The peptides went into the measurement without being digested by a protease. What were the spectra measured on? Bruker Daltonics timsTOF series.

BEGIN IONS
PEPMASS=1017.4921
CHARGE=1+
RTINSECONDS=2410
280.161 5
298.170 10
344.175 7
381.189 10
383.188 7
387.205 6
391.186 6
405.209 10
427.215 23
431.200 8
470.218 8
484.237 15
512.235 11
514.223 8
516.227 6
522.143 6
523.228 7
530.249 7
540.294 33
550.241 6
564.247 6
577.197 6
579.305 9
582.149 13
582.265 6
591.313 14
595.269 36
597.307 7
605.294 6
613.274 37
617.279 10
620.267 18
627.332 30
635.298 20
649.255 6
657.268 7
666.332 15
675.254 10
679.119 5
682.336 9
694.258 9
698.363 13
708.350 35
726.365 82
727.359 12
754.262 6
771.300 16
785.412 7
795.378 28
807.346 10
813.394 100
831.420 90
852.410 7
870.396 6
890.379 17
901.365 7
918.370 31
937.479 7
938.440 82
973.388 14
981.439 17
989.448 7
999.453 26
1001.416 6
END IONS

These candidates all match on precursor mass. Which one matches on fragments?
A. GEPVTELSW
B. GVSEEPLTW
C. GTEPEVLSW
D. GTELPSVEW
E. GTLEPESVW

A

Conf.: 0.99
Annotated peaks:
- 813.394: b8
- 831.420: y7
- 726.365: b7
- 613.274: b6
- 595.269: b6-H2O
- 708.350: b7-H2O
- 540.294: internal-PVTEL
- 627.332: internal-PVTELS
- 795.378: b8-H2O
- 427.215: internal-EPVT
- 635.298: y5
- 484.237: b5
- 698.363: a7
- 727.359: b7 isotope
- 617.279: y5-H2O
- 405.209: y3
- 298.170: internal-PVT
- 344.175: internal-TEL
- 383.188: b4
- 387.205: y3-H2O
- 280.161: internal-PVT-H2O